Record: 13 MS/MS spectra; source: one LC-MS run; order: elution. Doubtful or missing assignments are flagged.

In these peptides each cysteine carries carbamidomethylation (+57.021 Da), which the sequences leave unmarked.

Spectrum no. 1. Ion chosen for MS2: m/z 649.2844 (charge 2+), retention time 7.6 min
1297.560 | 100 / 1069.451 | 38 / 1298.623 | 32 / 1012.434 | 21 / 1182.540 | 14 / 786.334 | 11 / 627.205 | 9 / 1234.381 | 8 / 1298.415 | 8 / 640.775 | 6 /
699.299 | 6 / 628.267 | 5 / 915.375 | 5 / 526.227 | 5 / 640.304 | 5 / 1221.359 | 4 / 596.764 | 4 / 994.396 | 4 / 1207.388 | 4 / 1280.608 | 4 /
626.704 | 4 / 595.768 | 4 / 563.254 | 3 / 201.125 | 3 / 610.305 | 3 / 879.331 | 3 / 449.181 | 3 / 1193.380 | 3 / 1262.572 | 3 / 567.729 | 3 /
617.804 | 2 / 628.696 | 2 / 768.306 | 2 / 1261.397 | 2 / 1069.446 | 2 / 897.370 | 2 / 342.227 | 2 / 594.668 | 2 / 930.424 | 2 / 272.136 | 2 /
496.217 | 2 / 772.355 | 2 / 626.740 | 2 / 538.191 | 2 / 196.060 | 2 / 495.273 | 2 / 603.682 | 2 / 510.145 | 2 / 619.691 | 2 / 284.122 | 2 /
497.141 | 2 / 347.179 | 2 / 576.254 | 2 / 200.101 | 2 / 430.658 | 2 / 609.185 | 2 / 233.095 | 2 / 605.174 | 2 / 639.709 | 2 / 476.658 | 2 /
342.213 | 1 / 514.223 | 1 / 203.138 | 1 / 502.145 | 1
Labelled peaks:
- y5, 628.267
- y6, 699.299
- y7, 786.334
- y8, 915.375
- y9, 1012.434
- y10, 1069.451
- y11, 1182.540
- y4-NH3, 496.217
- y8-H2O, 897.370
- y8-H2O^2, 449.181
- y10-H2O^2, 526.227
- b11-NH3^2, 567.729
- a2, 201.125
- parent-NH3^2, 640.775
- parent, 1297.560
- internal-GPE, 284.122
Possible identities:
#1 DLGPESADN[Deamidated]NHK - unlikely, 20%
#2 DLGPESADNN[Deamidated]HK - unlikely, 15%
Positional isomers that this scan does not fully resolve.
Precursor neutral mass: 1296.554 Da

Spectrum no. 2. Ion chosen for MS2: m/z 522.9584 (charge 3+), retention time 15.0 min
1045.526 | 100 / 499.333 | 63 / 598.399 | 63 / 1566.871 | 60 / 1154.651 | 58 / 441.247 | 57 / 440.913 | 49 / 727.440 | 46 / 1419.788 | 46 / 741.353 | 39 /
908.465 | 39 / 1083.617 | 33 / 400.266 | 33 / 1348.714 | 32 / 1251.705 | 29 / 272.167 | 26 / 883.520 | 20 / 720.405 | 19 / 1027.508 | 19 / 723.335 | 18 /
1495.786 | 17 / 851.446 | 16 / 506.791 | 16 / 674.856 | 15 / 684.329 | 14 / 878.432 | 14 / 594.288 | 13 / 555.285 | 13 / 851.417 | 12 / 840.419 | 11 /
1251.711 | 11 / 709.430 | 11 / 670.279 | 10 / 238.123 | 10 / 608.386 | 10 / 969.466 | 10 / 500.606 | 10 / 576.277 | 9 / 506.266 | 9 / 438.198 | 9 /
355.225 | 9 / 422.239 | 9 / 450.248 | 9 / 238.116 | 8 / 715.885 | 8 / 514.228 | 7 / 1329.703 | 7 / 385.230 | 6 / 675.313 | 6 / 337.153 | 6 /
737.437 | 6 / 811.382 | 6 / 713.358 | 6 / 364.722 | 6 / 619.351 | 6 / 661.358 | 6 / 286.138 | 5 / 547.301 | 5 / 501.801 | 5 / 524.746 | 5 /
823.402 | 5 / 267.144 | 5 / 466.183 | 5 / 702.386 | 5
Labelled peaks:
- y2, 272.167
- y3, 400.266
- y4, 499.333
- y5, 598.399
- y6, 727.440
- y8, 883.520
- y9^2, 506.791
- y10, 1083.617
- y11, 1154.651
- y12, 1251.705
- y13^3, 440.913
- y14, 1419.788
- b6, 555.285
- b7, 684.329
- b8, 741.353
- b9, 840.419
- b10, 969.466
- y6-H2O, 709.430
- y6-H2O^2, 355.225
- b8-H2O, 723.335
- a8, 713.358
- internal-S[Dehydrated]PA, 238.116
- internal-EGV, 286.138
- y13^3 isotope, 441.247
Possible identities:
#1 FVS[Dehydrated]PAAEGVEVVKPR - probable, 85%
Modifications: dehydration on S3 | Explained intensity: 55% | Precursor neutral mass: 1565.853 Da

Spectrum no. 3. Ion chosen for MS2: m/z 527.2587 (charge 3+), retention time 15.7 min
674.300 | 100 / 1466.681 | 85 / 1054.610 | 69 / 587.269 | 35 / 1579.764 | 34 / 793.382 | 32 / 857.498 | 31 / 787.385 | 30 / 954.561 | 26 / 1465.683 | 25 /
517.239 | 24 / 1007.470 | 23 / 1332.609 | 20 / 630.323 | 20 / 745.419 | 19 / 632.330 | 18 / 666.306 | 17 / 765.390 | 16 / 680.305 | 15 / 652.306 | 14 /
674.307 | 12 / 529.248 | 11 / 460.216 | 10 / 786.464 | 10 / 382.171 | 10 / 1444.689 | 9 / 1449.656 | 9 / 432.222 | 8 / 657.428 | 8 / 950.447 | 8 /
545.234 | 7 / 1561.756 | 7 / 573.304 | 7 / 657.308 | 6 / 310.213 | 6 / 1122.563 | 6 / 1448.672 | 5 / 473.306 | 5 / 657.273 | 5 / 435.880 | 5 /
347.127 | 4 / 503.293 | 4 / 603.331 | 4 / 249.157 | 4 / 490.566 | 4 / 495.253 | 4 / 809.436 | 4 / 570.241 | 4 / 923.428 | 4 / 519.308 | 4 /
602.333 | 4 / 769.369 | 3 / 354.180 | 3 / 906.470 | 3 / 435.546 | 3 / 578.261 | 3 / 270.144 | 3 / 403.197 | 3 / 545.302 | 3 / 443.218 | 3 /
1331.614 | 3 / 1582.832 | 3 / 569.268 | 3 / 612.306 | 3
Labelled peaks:
- y3, 443.218
- y5, 587.269
- y6, 674.307
- y7, 787.385
- y8, 950.447
- y9, 1007.470
- y13^2, 652.306
- y14, 1466.681
- b4, 403.197
- b5, 460.216
- b6, 573.304
- b7, 630.323
- b8, 793.382
- b9, 906.470
- y5-H2O, 569.268
- y5-NH3, 570.241
- y6-NH3, 657.273
- y7-H2O, 769.369
- y14-H2O, 1448.672
- y14-NH3, 1449.656
- b7-H2O, 612.306
- a2, 249.157
- a5, 432.222
- a8, 765.390
- parent, 1579.764
Possible identities:
#1 IYS[Dehydrated]GGLGYLSGSHMR - probable, 85%
Modifications: dehydration on S3 | Explained intensity: 43% | Precursor neutral mass: 1578.754 Da

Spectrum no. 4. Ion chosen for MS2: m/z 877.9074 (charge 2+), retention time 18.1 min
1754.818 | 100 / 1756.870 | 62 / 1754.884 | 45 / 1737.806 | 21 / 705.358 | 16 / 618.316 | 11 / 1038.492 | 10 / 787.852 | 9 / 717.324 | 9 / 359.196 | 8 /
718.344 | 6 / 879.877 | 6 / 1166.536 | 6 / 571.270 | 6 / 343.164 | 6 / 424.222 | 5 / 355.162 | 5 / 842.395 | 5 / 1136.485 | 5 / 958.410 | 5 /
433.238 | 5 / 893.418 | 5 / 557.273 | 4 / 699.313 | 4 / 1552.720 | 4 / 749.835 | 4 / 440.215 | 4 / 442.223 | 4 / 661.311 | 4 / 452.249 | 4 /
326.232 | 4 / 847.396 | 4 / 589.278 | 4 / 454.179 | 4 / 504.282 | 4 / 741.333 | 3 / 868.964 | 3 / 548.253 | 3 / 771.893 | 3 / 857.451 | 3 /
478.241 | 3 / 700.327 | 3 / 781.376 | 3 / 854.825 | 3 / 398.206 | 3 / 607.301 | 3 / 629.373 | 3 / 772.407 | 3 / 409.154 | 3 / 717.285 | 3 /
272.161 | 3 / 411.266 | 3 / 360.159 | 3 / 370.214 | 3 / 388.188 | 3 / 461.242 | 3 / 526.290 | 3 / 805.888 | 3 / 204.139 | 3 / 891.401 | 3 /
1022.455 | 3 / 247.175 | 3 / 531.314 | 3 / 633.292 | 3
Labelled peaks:
- y4, 433.238
- y5, 504.282
- y6, 618.316
- y7, 705.358
- y9, 891.401
- y10, 1038.492
- y11, 1166.536
- b4, 359.196
- b6, 589.278
- b7, 717.324
- b5-H2O, 442.223
- b6-H2O, 571.270
- b7-H2O, 699.313
- b7-NH3, 700.327
- b8-NH3, 847.396
- parent, 1754.818
Possible identities:
#1 GTVTTEQFDASNAQTGK - confident, 99%
Modifications: none | Explained intensity: 40% | Precursor neutral mass: 1753.800 Da

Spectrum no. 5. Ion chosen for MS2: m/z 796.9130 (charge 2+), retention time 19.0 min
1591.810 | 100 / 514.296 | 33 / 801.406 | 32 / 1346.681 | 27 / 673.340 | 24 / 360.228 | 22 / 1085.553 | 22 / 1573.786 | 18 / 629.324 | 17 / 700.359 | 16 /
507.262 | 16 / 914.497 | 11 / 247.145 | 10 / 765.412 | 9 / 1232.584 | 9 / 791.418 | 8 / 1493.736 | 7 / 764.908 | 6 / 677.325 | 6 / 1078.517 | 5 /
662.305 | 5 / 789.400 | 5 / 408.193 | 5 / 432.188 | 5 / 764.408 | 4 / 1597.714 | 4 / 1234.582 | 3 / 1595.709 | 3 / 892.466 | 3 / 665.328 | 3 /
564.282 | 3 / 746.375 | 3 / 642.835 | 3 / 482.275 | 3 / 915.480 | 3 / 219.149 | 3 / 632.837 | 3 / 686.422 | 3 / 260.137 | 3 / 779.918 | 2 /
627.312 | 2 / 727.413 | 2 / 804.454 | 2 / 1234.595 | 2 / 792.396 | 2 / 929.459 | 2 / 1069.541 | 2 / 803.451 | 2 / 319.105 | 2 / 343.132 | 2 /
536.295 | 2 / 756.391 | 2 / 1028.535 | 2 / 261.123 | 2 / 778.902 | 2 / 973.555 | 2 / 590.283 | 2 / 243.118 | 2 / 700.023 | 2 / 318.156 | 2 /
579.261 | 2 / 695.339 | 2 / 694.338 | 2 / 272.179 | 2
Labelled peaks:
- y4, 514.296
- y5, 629.324
- y6, 700.359
- y7, 801.406
- y8, 914.497
- y9, 1028.535
- y10, 1085.553
- y11, 1232.584
- y12^2, 673.340
- b2, 247.145
- b3, 360.228
- b4, 507.262
- b5, 564.282
- b7, 791.418
- b8, 892.466
- b10, 1078.517
- b7-CH4SO, 727.413
- a2, 219.149
- parent-CH4SO^2, 764.408
- parent, 1591.810
- internal-M[Oxidation]GN, 319.105
- internal-FLM[Oxidation], 408.193
- internal-LM[Oxidation]GN, 432.188
- parent-CH4SO^2 isotope, 764.908
- parent-CH4SO^2 2nd isotope, 765.412
Possible identities:
#1 VFLM[Oxidation]GNLTADPELR with an M+1 precursor - confident, 99%
Modifications: oxidation on M4 | Explained intensity: 72% | Precursor neutral mass: 1591.811 Da (M+1 peak)

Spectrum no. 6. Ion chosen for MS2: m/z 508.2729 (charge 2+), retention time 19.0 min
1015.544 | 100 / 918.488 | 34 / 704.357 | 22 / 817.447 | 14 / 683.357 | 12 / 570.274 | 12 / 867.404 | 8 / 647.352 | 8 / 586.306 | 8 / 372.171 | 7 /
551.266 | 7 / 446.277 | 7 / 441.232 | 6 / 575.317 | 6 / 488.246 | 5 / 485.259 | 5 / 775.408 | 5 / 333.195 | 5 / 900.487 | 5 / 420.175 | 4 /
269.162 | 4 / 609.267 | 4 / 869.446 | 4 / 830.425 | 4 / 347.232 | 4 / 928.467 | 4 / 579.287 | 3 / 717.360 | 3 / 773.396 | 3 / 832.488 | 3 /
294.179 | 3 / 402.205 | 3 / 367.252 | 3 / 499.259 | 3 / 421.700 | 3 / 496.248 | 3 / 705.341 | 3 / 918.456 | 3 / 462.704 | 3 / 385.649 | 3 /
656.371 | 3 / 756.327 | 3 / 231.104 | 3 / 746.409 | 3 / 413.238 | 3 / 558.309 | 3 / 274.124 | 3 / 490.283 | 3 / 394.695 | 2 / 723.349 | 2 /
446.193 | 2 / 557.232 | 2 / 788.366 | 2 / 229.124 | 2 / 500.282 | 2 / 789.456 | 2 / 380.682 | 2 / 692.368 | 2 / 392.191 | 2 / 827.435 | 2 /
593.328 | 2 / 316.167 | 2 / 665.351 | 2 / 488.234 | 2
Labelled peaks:
- y2, 333.195
- y3, 446.277
- y4, 575.317
- y5, 704.357
- y6, 817.447
- y7, 918.488
- b4, 441.232
- b5, 570.274
- b6, 683.357
- b7, 869.446
- y2-NH3, 316.167
- y7-H2O, 900.487
- b3-H2O, 294.179
- b6-H2O, 665.351
- a4, 413.238
- parent, 1015.544
- internal-IEEL, 485.259
Possible identities:
#1 PTIEELWK - probable, 90%
#2 PTLEELWK - unlikely, 5%
I/L variants: identical fragment masses.
Modifications: none | Explained intensity: 60% | Precursor neutral mass: 1014.531 Da

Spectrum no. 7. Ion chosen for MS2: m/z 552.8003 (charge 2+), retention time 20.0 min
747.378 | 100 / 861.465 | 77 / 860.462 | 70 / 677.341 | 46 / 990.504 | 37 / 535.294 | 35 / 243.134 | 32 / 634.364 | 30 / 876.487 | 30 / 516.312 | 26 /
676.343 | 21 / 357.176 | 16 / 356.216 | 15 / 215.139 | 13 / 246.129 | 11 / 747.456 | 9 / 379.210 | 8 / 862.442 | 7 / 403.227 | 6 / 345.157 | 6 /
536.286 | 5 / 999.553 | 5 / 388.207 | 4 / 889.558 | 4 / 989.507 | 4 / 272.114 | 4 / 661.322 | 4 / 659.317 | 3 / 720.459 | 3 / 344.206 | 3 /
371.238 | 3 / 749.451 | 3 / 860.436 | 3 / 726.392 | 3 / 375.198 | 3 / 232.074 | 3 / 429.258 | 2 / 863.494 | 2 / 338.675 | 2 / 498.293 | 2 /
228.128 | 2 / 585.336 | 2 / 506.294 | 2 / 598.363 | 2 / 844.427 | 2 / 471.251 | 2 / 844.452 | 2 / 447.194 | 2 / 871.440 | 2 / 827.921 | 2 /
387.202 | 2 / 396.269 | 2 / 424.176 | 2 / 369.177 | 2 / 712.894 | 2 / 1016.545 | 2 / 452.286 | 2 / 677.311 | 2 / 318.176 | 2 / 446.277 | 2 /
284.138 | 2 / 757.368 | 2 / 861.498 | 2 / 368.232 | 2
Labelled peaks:
- y3, 403.227
- y4, 516.312
- y5, 676.343
- y5^2, 338.675
- y6, 747.378
- y7, 860.462
- y8, 989.507
- b2, 243.134
- b3, 356.216
- y5-NH3, 659.317
- a2, 215.139
- internal-AC, 232.074
- internal-LAC, 345.157
- internal-CLI, 387.202
- y5 isotope, 677.341
- y7 isotope, 861.465
- y8 isotope, 990.504
Possible identities:
#1 IELACLIDR with an M+2 precursor - confident, 99%
Modifications: only the fixed ones | Explained intensity: 65% | Precursor neutral mass: 1103.586 Da (M+2 peak)

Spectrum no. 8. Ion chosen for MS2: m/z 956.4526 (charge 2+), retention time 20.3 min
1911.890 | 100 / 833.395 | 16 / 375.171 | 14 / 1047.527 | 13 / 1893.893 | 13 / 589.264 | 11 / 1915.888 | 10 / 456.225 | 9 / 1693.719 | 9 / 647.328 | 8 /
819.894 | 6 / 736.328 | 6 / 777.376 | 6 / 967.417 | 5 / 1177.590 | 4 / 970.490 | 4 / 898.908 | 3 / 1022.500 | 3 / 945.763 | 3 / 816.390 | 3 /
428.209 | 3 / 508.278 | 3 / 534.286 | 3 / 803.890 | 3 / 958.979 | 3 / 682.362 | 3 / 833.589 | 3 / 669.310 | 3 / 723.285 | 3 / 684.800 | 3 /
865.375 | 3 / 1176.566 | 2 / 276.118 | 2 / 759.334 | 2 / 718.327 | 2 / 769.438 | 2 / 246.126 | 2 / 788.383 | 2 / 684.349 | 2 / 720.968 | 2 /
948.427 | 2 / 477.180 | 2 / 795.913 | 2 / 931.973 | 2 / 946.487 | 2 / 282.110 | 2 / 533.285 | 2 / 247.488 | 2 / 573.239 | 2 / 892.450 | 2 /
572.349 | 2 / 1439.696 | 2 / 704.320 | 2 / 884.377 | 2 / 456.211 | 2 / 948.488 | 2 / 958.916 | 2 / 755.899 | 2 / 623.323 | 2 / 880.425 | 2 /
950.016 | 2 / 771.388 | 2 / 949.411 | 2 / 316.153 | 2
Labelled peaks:
- y5, 533.285
- y6, 647.328
- y8, 833.395
- y9, 946.487
- y10, 1047.527
- y11, 1176.566
- y15^2, 819.894
- b3, 375.171
- b5, 589.264
- b6, 736.328
- b7, 865.375
- b4-H2O, 456.225
- b6-H2O, 718.327
- a2, 246.126
- parent, 1911.890
Possible identities:
#1 CITVDFETLGENDASLK - confident, 99%
Modifications: only the fixed ones | Explained intensity: 57% | Precursor neutral mass: 1910.891 Da

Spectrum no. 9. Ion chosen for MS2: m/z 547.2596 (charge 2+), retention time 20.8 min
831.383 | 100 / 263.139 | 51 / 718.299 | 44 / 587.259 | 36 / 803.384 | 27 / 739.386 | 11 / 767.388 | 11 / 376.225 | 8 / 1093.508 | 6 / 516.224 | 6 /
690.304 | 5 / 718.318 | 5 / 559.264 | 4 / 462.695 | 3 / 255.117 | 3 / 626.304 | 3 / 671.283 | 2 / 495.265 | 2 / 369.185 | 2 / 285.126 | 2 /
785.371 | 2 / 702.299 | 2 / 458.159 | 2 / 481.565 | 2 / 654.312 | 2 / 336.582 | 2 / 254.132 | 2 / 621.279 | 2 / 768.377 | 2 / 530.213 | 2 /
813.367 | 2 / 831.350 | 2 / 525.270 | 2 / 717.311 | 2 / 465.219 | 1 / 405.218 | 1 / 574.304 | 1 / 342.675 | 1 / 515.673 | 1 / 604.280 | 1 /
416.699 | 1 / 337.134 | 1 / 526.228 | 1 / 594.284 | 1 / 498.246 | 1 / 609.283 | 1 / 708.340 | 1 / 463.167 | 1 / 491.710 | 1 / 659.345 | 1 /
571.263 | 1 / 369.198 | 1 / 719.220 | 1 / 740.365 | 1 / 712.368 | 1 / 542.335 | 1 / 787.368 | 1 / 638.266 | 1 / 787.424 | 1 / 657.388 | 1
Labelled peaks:
- y2, 263.139
- y3, 376.225
- b3, 369.185
- b4, 516.224
- b5, 587.259
- b6, 718.299
- b7, 831.383
- b5-H2O^2, 285.126
- b7-CH4SO, 767.388
- b7-H2O, 813.367
- a5, 559.264
- a6, 690.304
- a7, 803.384
- parent, 1093.508
Possible identities:
#1 RDPM[Oxidation]AMLPF - probable, 95%
Modifications: oxidation on M4 | Explained intensity: 79% | Precursor neutral mass: 1092.505 Da

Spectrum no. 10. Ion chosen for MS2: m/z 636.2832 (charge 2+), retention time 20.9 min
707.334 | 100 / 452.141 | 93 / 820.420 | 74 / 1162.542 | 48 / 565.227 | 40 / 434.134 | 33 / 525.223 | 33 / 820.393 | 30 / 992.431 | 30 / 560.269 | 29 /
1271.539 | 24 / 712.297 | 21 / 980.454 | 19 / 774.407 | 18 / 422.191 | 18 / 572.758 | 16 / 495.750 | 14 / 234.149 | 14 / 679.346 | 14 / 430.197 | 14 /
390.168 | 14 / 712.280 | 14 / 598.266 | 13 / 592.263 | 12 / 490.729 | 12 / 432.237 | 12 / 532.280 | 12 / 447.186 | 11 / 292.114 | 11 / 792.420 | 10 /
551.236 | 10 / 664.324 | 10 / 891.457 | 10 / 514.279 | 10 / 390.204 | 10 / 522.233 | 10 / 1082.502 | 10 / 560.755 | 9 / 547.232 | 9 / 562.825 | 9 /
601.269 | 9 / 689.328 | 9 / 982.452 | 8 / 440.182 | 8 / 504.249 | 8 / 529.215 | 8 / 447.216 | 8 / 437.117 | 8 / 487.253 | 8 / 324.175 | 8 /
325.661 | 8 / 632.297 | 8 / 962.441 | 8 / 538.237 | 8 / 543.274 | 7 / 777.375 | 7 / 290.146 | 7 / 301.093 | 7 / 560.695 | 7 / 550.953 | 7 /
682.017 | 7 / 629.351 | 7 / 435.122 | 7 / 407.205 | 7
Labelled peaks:
- y3, 292.114
- y4, 452.141
- y5, 565.227
- y6, 712.297
- b5, 560.269
- b6, 707.334
- b7, 820.420
- b8, 980.454
- y4-H2O, 434.134
- b6-H2O, 689.328
- b8-H2O, 962.441
- a6, 679.346
- internal-PYE, 390.168
- internal-YEF, 440.182
- internal-GPYE, 447.186
- internal-FICT, 522.233
Possible identities:
#1 LGPYEFICTGD - probable, 85%
Modifications: only the fixed ones | Explained intensity: 45% | Precursor neutral mass: 1270.552 Da

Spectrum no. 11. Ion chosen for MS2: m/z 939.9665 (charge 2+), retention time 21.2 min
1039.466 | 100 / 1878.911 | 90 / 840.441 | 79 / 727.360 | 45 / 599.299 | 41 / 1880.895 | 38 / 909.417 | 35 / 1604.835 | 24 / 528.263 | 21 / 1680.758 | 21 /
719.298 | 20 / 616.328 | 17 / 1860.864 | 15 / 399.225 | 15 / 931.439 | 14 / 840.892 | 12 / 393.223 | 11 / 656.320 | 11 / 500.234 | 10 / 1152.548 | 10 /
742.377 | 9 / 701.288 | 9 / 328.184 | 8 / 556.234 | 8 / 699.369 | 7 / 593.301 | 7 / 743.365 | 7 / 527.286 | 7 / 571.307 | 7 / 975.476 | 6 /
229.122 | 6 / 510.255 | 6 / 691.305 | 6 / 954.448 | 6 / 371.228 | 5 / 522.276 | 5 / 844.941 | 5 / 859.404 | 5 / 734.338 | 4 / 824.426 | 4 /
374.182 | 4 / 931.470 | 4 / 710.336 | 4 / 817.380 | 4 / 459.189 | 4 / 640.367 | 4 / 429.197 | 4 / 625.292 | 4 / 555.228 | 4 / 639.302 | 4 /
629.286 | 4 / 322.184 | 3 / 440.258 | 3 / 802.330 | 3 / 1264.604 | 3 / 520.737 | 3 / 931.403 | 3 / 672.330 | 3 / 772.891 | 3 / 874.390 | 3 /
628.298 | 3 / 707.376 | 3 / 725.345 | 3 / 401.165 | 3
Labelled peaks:
- y2, 322.184
- y3, 393.223
- y5, 593.301
- y9, 1039.466
- y10, 1152.548
- y15, 1680.758
- y15^2, 840.892
- b3, 328.184
- b4, 399.225
- b5, 528.263
- b6, 599.299
- b7, 727.360
- b8, 840.441
- b5-H2O, 510.255
- b7-NH3, 710.336
- a4, 371.228
- a6, 571.307
- a7, 699.369
- parent-NH3^2, 931.439
- parent, 1878.911
- internal-EAEA, 401.165
- internal-VEAE, 429.197
Possible identities:
#1 VVEAEAQIPMAM[Oxidation]AEAFR - possible, 50%
#2 VVEAEAQIPM[Oxidation]AMAEAFR - possible, 40%
Positional isomers that this scan does not fully resolve.
Precursor neutral mass: 1877.918 Da

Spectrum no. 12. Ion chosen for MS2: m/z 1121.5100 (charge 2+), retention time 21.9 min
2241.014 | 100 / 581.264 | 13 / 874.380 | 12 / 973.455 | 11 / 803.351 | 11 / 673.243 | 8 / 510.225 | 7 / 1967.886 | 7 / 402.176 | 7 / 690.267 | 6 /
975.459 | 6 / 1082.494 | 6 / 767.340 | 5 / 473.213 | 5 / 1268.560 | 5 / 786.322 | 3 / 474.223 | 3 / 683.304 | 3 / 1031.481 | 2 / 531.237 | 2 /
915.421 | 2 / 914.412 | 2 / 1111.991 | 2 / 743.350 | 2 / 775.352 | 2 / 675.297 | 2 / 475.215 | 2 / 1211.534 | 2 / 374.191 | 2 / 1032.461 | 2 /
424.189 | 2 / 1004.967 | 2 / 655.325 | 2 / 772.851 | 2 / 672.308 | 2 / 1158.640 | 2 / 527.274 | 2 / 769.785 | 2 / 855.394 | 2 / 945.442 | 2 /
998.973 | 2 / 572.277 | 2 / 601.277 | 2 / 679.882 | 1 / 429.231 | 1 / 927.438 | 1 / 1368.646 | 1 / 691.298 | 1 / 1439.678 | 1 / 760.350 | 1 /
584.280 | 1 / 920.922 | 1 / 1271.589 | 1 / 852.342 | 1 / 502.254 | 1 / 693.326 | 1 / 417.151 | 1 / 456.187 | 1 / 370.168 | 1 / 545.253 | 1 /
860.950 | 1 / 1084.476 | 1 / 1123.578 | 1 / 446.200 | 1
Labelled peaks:
- y4, 510.225
- y5, 581.264
- y6, 767.340
- y7, 914.412
- y9, 1082.494
- y10, 1211.534
- y11, 1268.560
- y18, 1967.886
- b4, 402.176
- b5, 473.213
- b7, 690.267
- b8, 803.351
- b9, 874.380
- b10, 973.455
- b5-NH3, 456.187
- b7-NH3, 673.243
- b8-NH3, 786.322
- a8, 775.352
- parent-H2O^2, 1111.991
- parent, 2241.014
- internal-QAGC, 417.151
- y7 isotope, 915.421
Possible identities:
#1 AMAQAGCLAVGEPAFWAGYDR with an M+1 precursor - confident, 99%
Modifications: only the fixed ones | Explained intensity: 75% | Precursor neutral mass: 2241.005 Da (M+1 peak)

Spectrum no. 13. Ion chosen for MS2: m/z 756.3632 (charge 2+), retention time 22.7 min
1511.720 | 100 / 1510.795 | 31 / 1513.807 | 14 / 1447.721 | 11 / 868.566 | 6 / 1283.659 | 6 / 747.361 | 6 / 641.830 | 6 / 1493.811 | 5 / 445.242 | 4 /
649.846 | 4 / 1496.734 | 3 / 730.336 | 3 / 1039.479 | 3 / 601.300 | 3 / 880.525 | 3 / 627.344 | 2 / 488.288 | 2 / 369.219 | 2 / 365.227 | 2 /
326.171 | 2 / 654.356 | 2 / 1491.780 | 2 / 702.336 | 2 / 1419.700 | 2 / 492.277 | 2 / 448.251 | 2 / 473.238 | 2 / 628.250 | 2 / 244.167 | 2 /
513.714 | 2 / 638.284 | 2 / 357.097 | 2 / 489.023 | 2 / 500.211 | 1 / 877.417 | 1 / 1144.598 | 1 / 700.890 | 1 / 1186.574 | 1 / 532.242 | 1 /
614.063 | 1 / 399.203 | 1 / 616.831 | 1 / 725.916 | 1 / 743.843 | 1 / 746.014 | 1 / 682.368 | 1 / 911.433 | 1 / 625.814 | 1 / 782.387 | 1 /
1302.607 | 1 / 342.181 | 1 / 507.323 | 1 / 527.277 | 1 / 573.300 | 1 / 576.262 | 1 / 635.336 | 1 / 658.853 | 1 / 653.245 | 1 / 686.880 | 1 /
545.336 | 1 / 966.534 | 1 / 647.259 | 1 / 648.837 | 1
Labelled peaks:
- y2, 244.167
- y4, 488.288
- y5, 635.336
- y6, 782.387
- y7, 911.433
- y8, 1039.479
- y9, 1186.574
- b3, 326.171
- b4, 473.238
- b5, 601.300
- b6, 730.336
- b7, 877.417
- a4, 445.242
- a5, 573.300
- parent-H2O^2, 747.361
- parent, 1511.720
Possible identities:
#1 PIDFQEFM[Oxidation]IMPK - likely, 80%
Precursor neutral mass: 1510.712 Da

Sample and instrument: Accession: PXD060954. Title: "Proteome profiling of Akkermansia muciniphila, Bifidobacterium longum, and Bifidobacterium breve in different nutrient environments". The specimen is from Akkermansia muciniphila ATCC BAA-835. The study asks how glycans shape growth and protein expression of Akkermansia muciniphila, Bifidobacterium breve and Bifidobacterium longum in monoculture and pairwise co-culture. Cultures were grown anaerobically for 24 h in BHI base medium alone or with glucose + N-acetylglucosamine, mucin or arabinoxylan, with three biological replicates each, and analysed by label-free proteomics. Conditions of this sample: strain: ATCC BAA-835; treatment: monoculture; medium: BHI base medium; material: cell pellet; time: 24 h. Digested with trypsin. Run on timsTOF Pro.